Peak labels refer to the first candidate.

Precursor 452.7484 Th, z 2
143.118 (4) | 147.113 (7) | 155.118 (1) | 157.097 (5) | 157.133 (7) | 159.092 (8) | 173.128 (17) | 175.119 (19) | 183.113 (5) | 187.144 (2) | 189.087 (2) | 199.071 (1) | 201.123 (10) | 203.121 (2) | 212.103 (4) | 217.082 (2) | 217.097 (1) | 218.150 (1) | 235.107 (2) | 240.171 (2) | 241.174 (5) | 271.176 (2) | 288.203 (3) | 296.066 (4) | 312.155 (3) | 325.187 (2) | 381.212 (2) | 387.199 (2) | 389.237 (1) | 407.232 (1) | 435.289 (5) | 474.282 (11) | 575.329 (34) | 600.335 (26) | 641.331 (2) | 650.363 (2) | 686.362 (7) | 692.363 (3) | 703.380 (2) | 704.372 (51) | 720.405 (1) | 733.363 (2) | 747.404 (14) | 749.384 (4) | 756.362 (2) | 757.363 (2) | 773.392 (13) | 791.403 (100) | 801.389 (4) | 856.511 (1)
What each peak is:
175.119: y1
288.203: y2
474.282: y3
575.329: y4
704.372: y5
791.403: y6
201.123: b2
271.176: y2-NH3
686.362: y5-H2O
773.392: y6-H2O
387.199: y6-H2O^2
183.113: b2-H2O
312.155: b3-H2O
173.128: a2
189.087: internal-SE-CO
199.071: internal-SE-H2O
217.082: internal-SE
159.092: imm W
ID: LSETWLR (99%)
Formula: C41H65N11O12
Cleavages seen: 6 of 6
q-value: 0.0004
Measured neutral mass: 903.482 Da
Stretches of unproven order: none

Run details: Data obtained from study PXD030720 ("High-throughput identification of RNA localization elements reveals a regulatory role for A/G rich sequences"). The sample was prepared from Mus musculus. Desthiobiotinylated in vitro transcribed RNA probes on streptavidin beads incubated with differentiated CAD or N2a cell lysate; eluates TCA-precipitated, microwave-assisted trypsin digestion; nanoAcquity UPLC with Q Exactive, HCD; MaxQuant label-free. The sample: material: RNA pull-down eluate from differentiated neuronal cell lysate; extract: desthiobiotinylated RNA affinity purification. The proteins had been digested by trypsin. The instrument was Q Exactive HF. Peaks come from MaxQuant's processed lists, in which most multiply charged fragments are given as 1+.